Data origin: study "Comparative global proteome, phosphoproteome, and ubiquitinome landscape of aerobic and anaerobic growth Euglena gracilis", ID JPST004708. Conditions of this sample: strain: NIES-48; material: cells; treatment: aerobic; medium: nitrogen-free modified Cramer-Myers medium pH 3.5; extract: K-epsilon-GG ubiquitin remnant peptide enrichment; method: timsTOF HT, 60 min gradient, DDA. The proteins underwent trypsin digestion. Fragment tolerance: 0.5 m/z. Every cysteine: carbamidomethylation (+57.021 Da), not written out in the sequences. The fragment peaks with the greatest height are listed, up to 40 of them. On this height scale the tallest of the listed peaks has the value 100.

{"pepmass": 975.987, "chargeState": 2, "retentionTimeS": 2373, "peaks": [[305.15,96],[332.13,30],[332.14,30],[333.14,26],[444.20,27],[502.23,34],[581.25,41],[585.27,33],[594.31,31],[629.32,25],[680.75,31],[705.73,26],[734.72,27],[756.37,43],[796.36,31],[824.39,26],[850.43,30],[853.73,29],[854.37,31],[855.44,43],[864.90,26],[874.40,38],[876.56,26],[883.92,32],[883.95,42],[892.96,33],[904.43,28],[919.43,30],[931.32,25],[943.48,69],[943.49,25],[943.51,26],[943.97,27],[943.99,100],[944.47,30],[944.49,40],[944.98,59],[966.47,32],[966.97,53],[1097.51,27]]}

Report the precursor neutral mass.
1949.959 Da; that is (m/z − 1.00728) times 2.

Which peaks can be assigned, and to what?
- 305.15: y3
- 756.37: y7
- 855.44: y8
- 1097.51: y10
- 883.95: y16²⁺
- 919.43: y17²⁺
- 332.14: b3
- 854.37: b8
- 874.40: b16²⁺
- 966.97: precursor-H2O²⁺

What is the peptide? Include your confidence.
LAM[Oxidation]NGM[Oxidation]FGLEVQSHVTGK, very likely, 90%

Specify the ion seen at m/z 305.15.
The ion at m/z 305.15 is y3, corresponding to the last 3 residues (TGK), charge 1+.

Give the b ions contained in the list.
b3, b8 and b16.